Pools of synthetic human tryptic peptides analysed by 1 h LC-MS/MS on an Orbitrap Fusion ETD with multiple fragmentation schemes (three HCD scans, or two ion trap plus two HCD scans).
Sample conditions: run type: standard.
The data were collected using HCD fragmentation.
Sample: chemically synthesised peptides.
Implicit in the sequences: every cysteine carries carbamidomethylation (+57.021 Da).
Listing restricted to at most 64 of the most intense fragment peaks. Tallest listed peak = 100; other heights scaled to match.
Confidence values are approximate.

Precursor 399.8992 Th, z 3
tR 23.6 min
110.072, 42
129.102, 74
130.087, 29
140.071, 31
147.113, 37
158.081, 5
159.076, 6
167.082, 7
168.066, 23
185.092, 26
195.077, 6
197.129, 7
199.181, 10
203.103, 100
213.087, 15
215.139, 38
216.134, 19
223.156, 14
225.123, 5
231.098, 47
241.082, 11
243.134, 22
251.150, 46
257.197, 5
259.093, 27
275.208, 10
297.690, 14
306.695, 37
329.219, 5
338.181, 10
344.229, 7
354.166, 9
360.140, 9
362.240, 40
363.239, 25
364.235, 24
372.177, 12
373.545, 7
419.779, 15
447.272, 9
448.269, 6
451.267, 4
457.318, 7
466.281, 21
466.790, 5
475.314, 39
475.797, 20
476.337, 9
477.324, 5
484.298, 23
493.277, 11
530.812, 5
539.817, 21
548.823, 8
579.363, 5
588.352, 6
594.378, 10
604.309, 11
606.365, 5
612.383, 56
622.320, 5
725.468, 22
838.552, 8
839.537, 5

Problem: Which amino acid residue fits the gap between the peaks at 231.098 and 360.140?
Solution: Subtraction gives 129.042, which matches the residue mass of glutamate (E) (129.043).

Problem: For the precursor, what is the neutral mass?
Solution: Mass (neutral) 1196.676 Da, computed as (m/z − 1.00728) × 3.

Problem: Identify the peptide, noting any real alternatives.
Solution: TEELIHLSKK
Reliability: 0.99

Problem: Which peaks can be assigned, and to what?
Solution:
mz,ion
110.072,H immonium
129.102,y1-H2O
130.087,y1-NH3
147.113,y1
203.103,a2
213.087,b2-H2O
215.139,int EL-CO
216.134,int SK
223.156,int IH-CO
225.123,int EL-H2O
231.098,b2
241.082,int EE-H2O
243.134,int EL
251.150,int IH
257.197,y2-H2O
259.093,int EE
275.208,y2
297.690,y5-H2O++
306.695,y5++
329.219,int LSK
338.181,int HLS
344.229,y3-H2O
354.166,int EEL-H2O
360.140,b3
362.240,y3
363.239,y6++
364.235,int LIH
372.177,int EEL
419.779,y7++
451.267,int IHLS
457.318,y4-H2O
466.281,int HLSK
484.298,y8++
493.277,int ELIH
539.817,y9-H2O++
548.823,y9++
594.378,y5-H2O
612.383,y5
725.468,y6
838.552,y7

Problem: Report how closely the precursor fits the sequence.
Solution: The error is -0.6 ppm relative to the theoretical m/z of 399.8994.